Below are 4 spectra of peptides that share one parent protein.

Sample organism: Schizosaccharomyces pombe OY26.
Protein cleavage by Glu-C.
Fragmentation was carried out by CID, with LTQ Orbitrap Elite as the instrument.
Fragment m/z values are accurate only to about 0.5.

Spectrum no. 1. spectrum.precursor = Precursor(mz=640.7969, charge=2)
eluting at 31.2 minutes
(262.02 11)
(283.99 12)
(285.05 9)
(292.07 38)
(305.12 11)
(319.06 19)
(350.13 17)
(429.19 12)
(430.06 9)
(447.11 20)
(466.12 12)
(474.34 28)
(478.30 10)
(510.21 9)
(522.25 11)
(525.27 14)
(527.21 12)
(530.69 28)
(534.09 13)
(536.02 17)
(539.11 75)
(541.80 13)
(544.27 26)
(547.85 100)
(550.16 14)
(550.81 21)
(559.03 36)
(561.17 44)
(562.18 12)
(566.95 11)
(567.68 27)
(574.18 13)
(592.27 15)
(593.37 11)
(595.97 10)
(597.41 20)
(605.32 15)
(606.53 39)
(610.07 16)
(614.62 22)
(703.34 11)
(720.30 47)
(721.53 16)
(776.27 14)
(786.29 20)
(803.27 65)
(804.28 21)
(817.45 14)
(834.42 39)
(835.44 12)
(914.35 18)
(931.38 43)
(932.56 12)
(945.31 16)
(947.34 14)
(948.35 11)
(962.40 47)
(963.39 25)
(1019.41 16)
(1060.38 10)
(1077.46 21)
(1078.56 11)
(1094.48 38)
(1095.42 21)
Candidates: {"SVYKNQNQGNE": 0.99}
Annotation: [(262.02, "y2"), (319.06, "y3"), (350.13, "b3"), (447.11, "y4"), (466.12, "y8++"), (478.30, "b4"), (547.85, "y9++"), (561.17, "y5"), (562.18, "y5 13C"), (574.18, "b5-H2O"), (592.27, "b5"), (597.41, "y10++"), (703.34, "b6-NH3"), (720.30, "b6"), (786.29, "y7-NH3"), (803.27, "y7"), (804.28, "y7 13C"), (834.42, "b7"), (835.44, "b7 13C"), (914.35, "y8-NH3"), (931.38, "y8"), (932.56, "y8 13C"), (962.40, "b8"), (963.39, "b8 13C"), (1019.41, "b9"), (1094.48, "y9"), (1095.42, "y9 13C")]

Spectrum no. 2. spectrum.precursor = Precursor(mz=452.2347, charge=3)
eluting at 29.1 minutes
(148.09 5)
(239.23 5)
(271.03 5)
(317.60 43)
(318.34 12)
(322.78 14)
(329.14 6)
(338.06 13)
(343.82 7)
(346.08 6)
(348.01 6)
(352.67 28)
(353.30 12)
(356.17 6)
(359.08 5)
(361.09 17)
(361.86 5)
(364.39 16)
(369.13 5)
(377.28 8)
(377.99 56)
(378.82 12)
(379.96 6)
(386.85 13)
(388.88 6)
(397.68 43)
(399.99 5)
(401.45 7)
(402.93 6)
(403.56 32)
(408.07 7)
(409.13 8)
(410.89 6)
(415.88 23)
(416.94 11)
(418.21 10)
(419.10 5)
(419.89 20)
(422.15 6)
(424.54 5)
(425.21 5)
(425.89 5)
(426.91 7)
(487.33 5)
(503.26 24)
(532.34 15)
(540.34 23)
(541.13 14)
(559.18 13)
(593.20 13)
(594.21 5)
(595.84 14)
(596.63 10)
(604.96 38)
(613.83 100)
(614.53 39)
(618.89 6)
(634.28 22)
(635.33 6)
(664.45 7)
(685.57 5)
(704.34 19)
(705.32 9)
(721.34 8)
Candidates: {"KYRASDMARKE": 0.99}
Annotation: [(148.09, "y1"), (317.60, "y5++"), (361.09, "b6++"), (403.56, "b10+++"), (426.91, "b7++"), (503.26, "y4"), (532.34, "y9++"), (540.34, "b9++"), (613.83, "y10++"), (634.28, "y5"), (635.33, "y5 13C"), (721.34, "b6")]

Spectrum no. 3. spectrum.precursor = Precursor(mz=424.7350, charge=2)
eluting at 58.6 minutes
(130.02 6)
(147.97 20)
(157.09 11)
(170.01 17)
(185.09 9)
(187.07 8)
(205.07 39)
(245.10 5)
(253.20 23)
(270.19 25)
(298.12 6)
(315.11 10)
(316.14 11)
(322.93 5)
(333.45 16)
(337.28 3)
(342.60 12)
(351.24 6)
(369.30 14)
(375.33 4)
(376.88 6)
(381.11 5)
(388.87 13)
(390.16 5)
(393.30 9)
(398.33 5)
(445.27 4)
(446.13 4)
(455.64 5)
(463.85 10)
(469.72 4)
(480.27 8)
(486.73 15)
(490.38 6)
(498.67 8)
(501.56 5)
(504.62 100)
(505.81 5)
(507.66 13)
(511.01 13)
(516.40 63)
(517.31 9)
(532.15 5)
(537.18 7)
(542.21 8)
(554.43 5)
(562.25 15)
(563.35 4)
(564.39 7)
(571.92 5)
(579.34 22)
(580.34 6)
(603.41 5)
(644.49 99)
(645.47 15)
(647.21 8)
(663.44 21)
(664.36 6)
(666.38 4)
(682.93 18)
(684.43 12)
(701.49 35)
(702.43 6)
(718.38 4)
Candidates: {"IRVFQGE": 0.99}
Annotation: [(130.02, "y1-H2O"), (147.97, "y1"), (187.07, "y2-H2O"), (205.07, "y2"), (253.20, "b2-NH3"), (270.19, "b2"), (316.14, "y3-NH3"), (369.30, "b3"), (480.27, "y4"), (516.40, "b4"), (517.31, "b4 13C"), (579.34, "y5"), (580.34, "y5 13C"), (644.49, "b5"), (645.47, "b5 13C"), (684.43, "b6-NH3"), (701.49, "b6"), (702.43, "b6 13C"), (718.38, "y6-NH3")]

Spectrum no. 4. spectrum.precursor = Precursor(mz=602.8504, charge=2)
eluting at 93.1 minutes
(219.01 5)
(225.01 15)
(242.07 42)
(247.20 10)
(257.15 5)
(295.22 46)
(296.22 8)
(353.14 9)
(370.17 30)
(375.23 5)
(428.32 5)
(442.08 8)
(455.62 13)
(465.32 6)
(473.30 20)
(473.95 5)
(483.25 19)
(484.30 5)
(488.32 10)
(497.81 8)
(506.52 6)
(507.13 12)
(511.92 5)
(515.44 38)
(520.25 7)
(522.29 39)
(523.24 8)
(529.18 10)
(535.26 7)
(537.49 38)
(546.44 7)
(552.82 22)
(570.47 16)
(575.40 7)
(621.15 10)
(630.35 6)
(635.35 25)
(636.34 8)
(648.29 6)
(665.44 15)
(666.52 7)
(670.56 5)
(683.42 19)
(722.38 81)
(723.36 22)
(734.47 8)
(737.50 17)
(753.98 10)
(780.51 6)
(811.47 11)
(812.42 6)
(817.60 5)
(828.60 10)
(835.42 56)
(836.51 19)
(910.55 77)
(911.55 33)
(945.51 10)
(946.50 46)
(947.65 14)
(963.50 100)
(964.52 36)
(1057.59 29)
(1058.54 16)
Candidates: {"IQQLSLKVFE": 0.99}
Annotation: [(225.01, "b2-NH3"), (242.07, "b2"), (295.22, "y2"), (353.14, "b3-NH3"), (370.17, "b3"), (465.32, "b4-H2O"), (473.30, "y8-H2O++"), (483.25, "b4"), (484.30, "b4 13C"), (522.29, "y4"), (523.24, "y4 13C"), (546.44, "y9++"), (635.35, "y5"), (636.34, "y5 13C"), (665.44, "b6-H2O"), (666.52, "b6-H2O 13C"), (683.42, "b6"), (722.38, "y6"), (723.36, "y6 13C"), (811.47, "b7"), (812.42, "b7 13C"), (817.60, "y7-H2O"), (835.42, "y7"), (836.51, "y7 13C"), (910.55, "b8"), (911.55, "b8 13C"), (945.51, "y8-H2O"), (946.50, "y8-NH3"), (947.65, "y8-NH3 13C"), (963.50, "y8"), (964.52, "y8 13C"), (1057.59, "b9"), (1058.54, "b9 13C")]

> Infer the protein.
Iron-sulfur cluster biogenesis chaperone, mitochondrial (ssc1, P22774).

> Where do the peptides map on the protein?
IRVFQGE (481-487), KYRASDMARKE (564-574), IQQLSLKVFE (641-650), SVYKNQNQGNE (651-661).

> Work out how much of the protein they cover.
Coverage = 39/674 residues = 6%.